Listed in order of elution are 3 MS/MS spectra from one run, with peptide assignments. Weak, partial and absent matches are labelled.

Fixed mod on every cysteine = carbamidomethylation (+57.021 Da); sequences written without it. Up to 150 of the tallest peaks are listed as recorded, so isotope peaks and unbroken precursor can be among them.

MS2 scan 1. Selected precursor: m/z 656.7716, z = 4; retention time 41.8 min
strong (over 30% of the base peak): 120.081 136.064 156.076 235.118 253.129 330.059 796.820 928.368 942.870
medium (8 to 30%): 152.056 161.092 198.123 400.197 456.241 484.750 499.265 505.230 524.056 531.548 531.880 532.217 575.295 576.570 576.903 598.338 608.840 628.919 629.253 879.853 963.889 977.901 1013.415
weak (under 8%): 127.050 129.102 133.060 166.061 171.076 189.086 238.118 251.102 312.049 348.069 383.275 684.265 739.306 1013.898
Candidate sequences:
  TSVSRPCS(+79.97)CTHEHDYEVVFPH [outside chance]
  TSVS(+79.97)RPCSCTHEHDYEVVFPH [outside chance]
  TS(+79.97)VSRPCSCTHEHDYEVVFPH [outside chance]
  TSVSRPCSCTHEHDY(+79.97)EVVFPH [outside chance]
Same sequence; the site is what is uncertain.
What each peak is, taking the likeliest candidate:
156.076,y1
253.129,y2
400.197,y3
499.265,y4
598.338,y5
189.086,b2
235.118,y2-H2O
171.076,b2-H2O
161.092,a2
120.081,imm. F

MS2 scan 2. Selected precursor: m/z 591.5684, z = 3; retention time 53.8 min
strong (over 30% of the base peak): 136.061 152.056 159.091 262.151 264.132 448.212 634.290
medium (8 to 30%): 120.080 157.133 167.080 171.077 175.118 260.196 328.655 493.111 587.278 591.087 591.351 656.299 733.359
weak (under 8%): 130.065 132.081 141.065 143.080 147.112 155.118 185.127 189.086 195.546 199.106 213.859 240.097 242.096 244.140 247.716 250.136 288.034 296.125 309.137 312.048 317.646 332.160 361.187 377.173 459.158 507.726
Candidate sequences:
  STS(+79.97)PPPS(+79.97)PEVWADSR [probable]
What each peak is:
175.118,y1
262.151,y2
377.173,y3
448.212,y4
634.290,y5
317.646,y5 2+
733.359,y6
189.086,b2
244.140,y2-H2O
309.137,y5-NH3 2+
171.077,b2-H2O
459.158,internal-S(+79.97)PPP
159.091,imm. W

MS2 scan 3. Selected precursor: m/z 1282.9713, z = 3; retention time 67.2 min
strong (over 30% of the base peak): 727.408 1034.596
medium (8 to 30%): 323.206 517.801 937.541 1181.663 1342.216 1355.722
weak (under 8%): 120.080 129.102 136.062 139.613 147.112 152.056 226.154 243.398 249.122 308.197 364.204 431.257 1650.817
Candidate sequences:
  FTSSQTQSPTPPKPPS(+79.97)PSFELGLSSFPPLPGAAGNLK [outside chance]
  FTSSQTQS(+79.97)PTPPKPPSPSFELGLSSFPPLPGAAGNLK [outside chance]
  FTSSQTQSPT(+79.97)PPKPPSPSFELGLSSFPPLPGAAGNLK [outside chance]
  FTSS(+79.97)QTQSPTPPKPPSPSFELGLSSFPPLPGAAGNLK [outside chance]
Same sequence; the site is what is uncertain.
What each peak is, taking the likeliest candidate:
147.112,y1
431.257,y4
727.408,y8
364.204,y8 2+
937.541,y10
1034.596,y11
517.801,y11 2+
1181.663,y12
1355.722,y14
249.122,b2
129.102,y1-H2O
1650.817,b16-H3PO4
226.154,internal-PK
308.197,internal-PPL
323.206,internal-PPK
120.080,imm. F

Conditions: The sample was prepared from Homo sapiens. Proteomic and phosphoproteomic profiling of a panel of AML, esophageal and hepatocellular carcinoma cell lines, each grown in three independent cultures, to train a machine learning model that ranks anti-cancer drugs by efficacy. Runs are basal profiles without drug treatment. Proteins were cut into peptides with trypsin. The peptides were measured on Q Exactive Plus.